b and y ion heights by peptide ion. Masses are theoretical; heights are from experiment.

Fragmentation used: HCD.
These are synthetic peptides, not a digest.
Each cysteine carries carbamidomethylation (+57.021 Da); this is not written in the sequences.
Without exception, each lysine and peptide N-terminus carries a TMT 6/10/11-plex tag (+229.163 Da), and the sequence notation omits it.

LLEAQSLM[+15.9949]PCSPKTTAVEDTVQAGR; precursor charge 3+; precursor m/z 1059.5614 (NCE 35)
    631.352 100 <y6>
    585.381 87 <b3>
    343.254 77 <b1>
    871.509 67 <b6>
    851.470 66 <y14^2>
    1023.528 65 <y17^2>
    784.477 54 <b5>
    456.338 45 <b2>
    984.593 45 <b7>
    656.418 44 <b4>
    1146.575 29 <y11>
    1247.623 28 <y12>
    175.119 22 <y1>
    746.379 21 <y7>
    894.986 21 <y15^2>
    1045.527 21 <y10>
    1701.933 19 <y14>
    875.422 17 <y8>
    1131.628 17 <b8>
    974.490 15 <y9>
    303.178 10 <y3>
    431.236 10 <y4>
    232.140 9 <y2>
    530.305 8 <y5>
    975.002 8 <y16^2>
    1788.965 6 <y15>

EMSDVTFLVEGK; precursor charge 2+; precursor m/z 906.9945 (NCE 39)
    692.312 100 <b4>
    433.297 81 <y2>
    359.213 69 <b1>
    562.340 46 <y3>
    892.428 31 <b6>
    661.408 29 <y4>
    791.381 26 <b5>
    490.253 25 <b2>
    376.276 24 <y1>
    1039.497 24 <b7>
    1152.581 22 <b8>
    774.492 18 <y5>
    921.561 14 <y6>
    1022.608 14 <y7>
    577.285 12 <b3>
    1121.677 11 <y8>
    1251.649 9 <b9>
    1380.692 6 <b10>
    1323.736 5 <y10>
    1454.776 5 <y11>
    1236.704 3 <y9>
    561.342 2 <y8^2>
    1437.713 1 <b11>

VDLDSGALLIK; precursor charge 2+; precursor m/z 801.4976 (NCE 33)
    376.276 100 <y1>
    672.377 84 <b4>
    444.266 81 <b2>
    930.619 57 <y7>
    489.360 45 <y2>
    602.444 37 <y3>
    329.239 36 <b1>
    887.467 36 <b7>
    1113.635 35 <b9>
    1000.551 34 <b8>
    1158.729 30 <y9>
    1226.719 24 <b10>
    715.528 18 <y4>
    759.409 18 <b5>
    843.586 18 <y6>
    557.350 16 <b3>
    1045.646 16 <y8>
    1273.756 13 <y10>
    816.430 11 <b6>

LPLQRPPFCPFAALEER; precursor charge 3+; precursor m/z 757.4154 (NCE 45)
    343.254 100 <b1>
    175.119 92 <y1>
    304.162 70 <y2>
    932.484 36 <y8>
    553.391 32 <b3>
    1433.688 28 <y12>
    669.881 17 <b9^2>
    688.362 14 <y6>
    1336.635 14 <y11>
    589.866 13 <b8^2>
    791.942 13 <b11^2>
    617.325 12 <y5>
    1092.514 12 <y9>
    440.307 11 <b2>
    681.450 11 <b4>
    835.431 10 <y7>
    827.460 9 <b12^2>
    717.348 7 <y12^2>
    964.496 7 <y16^2>
    1239.583 7 <y10>
    419.279 6 <b5^2>
    546.288 6 <y4>
    433.204 5 <y3>
    862.979 4 <b13^2>
    467.805 2 <b6^2>
    516.332 2 <b7^2>
    466.745 1 <y8^2>
    546.761 1 <y9^2>
    668.821 1 <y11^2>
    1048.564 1 <b16^2>

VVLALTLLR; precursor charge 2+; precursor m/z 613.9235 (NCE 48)
    612.428 100 <b4>
    175.119 93 <y1>
    329.239 68 <b1>
    541.391 67 <b3>
    428.307 64 <b2>
    725.512 35 <b5>
    898.608 15 <y8>
    826.560 12 <b6>
    288.203 11 <y2>
    799.540 9 <y7>
    401.287 8 <y3>
    686.456 7 <y6>
    502.335 6 <y4>
    615.419 6 <y5>

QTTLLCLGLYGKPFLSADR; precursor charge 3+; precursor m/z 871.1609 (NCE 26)
    1219.700 100 <y9>
    175.119 90 <y1>
    904.031 71 <b12^2>
    805.420 69 <y7>
    1219.182 57 <b18^2>
    673.408 43 <b4>
    786.492 43 <b5>
    358.229 37 <b1>
    946.523 33 <b6>
    1116.628 30 <b8>
    1127.627 30 <y18^2>
    691.885 27 <y10^2>
    560.324 23 <b3>
    776.938 21 <y12^2>
    1382.763 21 <y10>
    610.353 19 <y9^2>
    970.037 19 <y15^2>
    1026.579 19 <y16^2>
    913.495 18 <y14^2>
    1077.103 18 <y17^2>
    1552.869 18 <y12>
    448.215 15 <y4>
    1059.607 15 <b7>
    459.276 14 <b2>
    748.427 12 <y11^2>
    833.480 11 <y13^2>
    561.299 9 <y5>
    1162.678 9 <y8>
    1026.092 8 <b14^2>
    1082.634 8 <b15^2>
    1392.776 8 <b10>
    581.843 7 <y8^2>
    1126.150 7 <b16^2>
    361.183 5 <y3>
    1449.797 5 <b11>
    1495.847 5 <y11>
    1665.953 5 <y13>
    290.146 3 <y2>
    1161.668 3 <b17^2>
    120.081 2 <F immonium>

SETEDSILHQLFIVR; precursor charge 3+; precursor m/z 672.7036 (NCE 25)
    456.774 100 <y7^2>
    912.541 94 <y7>
    775.482 90 <y6>
    621.314 80 <b9^2>
    685.344 68 <b10^2>
    1104.562 66 <b8>
    613.374 63 <y10^2>
    991.478 61 <b7>
    791.362 54 <b5>
    647.424 49 <y5>
    741.885 48 <b11^2>
    878.394 45 <b6>
    513.316 44 <y8^2>
    534.340 32 <y4>
    871.962 27 <b13^2>
    175.119 25 <y1>
    921.496 24 <b14^2>
    1025.625 24 <y8>
    815.420 23 <b12^2>
    670.888 20 <y11^2>
    676.335 13 <b4>
    387.271 10 <y3>
    274.187 9 <y2>
    569.858 8 <y9^2>
    785.933 8 <y13^2>

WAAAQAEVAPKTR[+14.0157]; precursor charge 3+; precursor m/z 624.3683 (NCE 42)
    558.324 100 <b3>
    629.361 80 <b4>
    189.135 55 <y1>
    757.419 54 <b5>
    487.287 53 <b2>
    744.493 50 <y4>
    416.250 45 <b1>
    957.499 42 <b7>
    815.530 38 <y5>
    828.457 32 <b6>
    372.750 25 <y4^2>
    457.803 25 <y6^2>
    914.598 25 <y6>
    1043.641 21 <y7>
    1114.678 20 <y8>
    408.269 18 <y5^2>
    728.428 14 <y12^2>
    1242.737 13 <y9>
    657.391 12 <y10^2>
    1056.568 11 <b8>
    557.843 10 <y8^2>
    692.909 10 <y11^2>
    621.872 8 <y9^2>
    1127.605 8 <b9>
    1313.774 8 <y10>
    1455.848 8 <y12>
    290.182 6 <y2>
    522.324 6 <y7^2>
    1384.811 6 <y11>

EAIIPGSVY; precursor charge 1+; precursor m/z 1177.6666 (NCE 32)
    543.334 100 <b3>
    656.418 73 <b4>
    430.250 32 <b2>
    522.256 9 <y5>
    359.213 8 <b1>
    897.524 4 <b7>
    635.340 3 <y6>
    810.492 2 <b6>
    996.593 2 <b8>

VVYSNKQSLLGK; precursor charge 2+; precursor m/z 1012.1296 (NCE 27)
    433.297 100 <y2>
    848.014 78 <y11^2>
    428.307 74 <b2>
    329.239 71 <b1>
    795.985 52 <b10^2>
    591.370 50 <b3>
    546.381 40 <y3>
    798.480 34 <y10^2>
    874.556 34 <y6>
    746.497 33 <y5>
    1590.962 33 <b10>
    1595.952 31 <y10>
    376.276 28 <y1>
    716.948 26 <y9^2>
    1432.889 26 <y9>
    678.402 21 <b4>
    739.443 21 <b9^2>
    824.495 20 <b11^2>
    1695.021 20 <y11>
    792.445 19 <b5>
    1477.878 19 <b9>
    1277.762 18 <b7>
    659.465 16 <y4>
    1231.814 15 <y7>
    1149.703 13 <b6>
    673.432 12 <y8^2>
    616.411 11 <y7^2>
    1647.983 11 <b11>

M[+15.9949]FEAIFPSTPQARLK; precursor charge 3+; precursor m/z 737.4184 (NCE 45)
    1226.742 100 <y9>
    376.276 57 <y1>
    613.875 46 <y9^2>
    941.609 42 <y6>
    489.360 38 <y2>
    1373.810 32 <y10>
    471.308 30 <y6^2>
    687.409 26 <y10^2>
    724.354 25 <b4>
    1129.689 18 <y8>
    653.317 16 <b3>
    837.438 13 <b5>
    377.206 12 <b1>
    1042.657 8 <y7>
    521.832 7 <y7^2>
    1486.894 6 <y11>
    1557.931 6 <y12>
    524.274 5 <b2>
    645.461 5 <y3>
    358.753 4 <y4^2>
    565.348 4 <y8^2>
    716.498 4 <y4>
    984.506 4 <b6>
    779.469 3 <y12^2>
    844.557 3 <y5>
    1834.042 3 <y14>
    323.234 2 <y3^2>
    743.951 2 <y11^2>
    1686.974 2 <y13>
    1834.972 2 <b14>
    843.991 1 <y13^2>

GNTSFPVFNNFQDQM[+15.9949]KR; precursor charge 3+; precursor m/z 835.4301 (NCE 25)
    736.383 100 <b5>
    404.239 67 <y4^2>
    175.119 33 <y1>
    589.314 33 <b4>

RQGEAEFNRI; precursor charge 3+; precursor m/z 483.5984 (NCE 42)
    450.740 100 <b6^2>
    350.701 41 <b4^2>
    581.296 28 <b8^2>
    549.314 27 <y4>
    386.219 25 <b5^2>
    386.271 23 <b1>
    524.275 20 <b7^2>
    193.639 18 <b1^2>
    749.394 15 <y6>
    402.246 14 <y3>
    678.357 14 <y5>
    900.474 8 <b6>
    286.179 7 <b3^2>
    288.203 7 <y2>
    257.669 6 <b2^2>
    132.102 4 <y1>
    700.394 4 <b4>
    935.458 4 <y8>
    771.431 2 <b5>
    878.437 2 <y7>
    1047.542 2 <b7>
    1063.517 2 <y9>
    571.351 1 <b3>

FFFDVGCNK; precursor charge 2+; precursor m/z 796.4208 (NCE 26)
    786.402 100 <b4>
    806.439 91 <y5>
    377.239 42 <b1>
    707.371 42 <y4>
    1215.603 35 <y8>
    524.307 27 <b2>
    885.471 25 <b5>
    1068.535 25 <y7>
    921.466 24 <y6>
    1216.566 22 <b8>
    671.375 19 <b3>
    376.276 14 <y1>
    650.349 9 <y3>
    490.319 8 <y2>
    942.492 7 <b6>
    1102.523 5 <b7>